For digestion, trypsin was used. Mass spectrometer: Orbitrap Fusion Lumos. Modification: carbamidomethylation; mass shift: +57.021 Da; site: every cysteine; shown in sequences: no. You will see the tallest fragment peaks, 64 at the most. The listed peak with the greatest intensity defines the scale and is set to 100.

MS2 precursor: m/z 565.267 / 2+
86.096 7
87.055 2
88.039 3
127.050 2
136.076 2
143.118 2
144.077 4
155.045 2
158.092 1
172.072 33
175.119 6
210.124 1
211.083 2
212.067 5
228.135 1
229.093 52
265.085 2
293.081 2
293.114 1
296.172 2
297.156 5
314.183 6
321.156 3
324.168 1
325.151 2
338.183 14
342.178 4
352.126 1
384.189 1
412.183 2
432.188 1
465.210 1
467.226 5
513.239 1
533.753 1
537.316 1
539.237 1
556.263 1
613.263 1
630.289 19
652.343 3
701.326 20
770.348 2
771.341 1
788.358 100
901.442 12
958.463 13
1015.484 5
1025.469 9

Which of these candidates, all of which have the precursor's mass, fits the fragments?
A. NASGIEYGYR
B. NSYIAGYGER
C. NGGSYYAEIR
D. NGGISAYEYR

D

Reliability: 0.99
Peaks accounted for:
- y1 +R, 175.12
- y2 +Y, 338.18
- y3 +E, 467.23
- y4 +Y, 630.29
- y5 +A, 701.33
- y6 +S, 788.36
- y7 +I, 901.44
- y8 +G, 958.46
- y9 +G, 1015.48
- b2 +NG, 172.07
- b3 +G, 229.09
- b4 +I, 342.18
- y1-NH3, 158.09
- y2-NH3, 321.16
- y4-NH3, 613.26
- y6-H2O, 770.35
- b2-NH3, 155.05
- b3-H2O, 211.08
- b3-NH3, 212.07
- b4-H2O, 324.17
- b4-NH3, 325.15
- b5-NH3, 412.18
- a1, 87.06
- a2, 144.08
- a4, 314.18
- prec-H2O^2, 556.26
- int GGI, 228.14
- int YE, 293.11
- immonium L/I, 86.10
- immonium Y, 136.08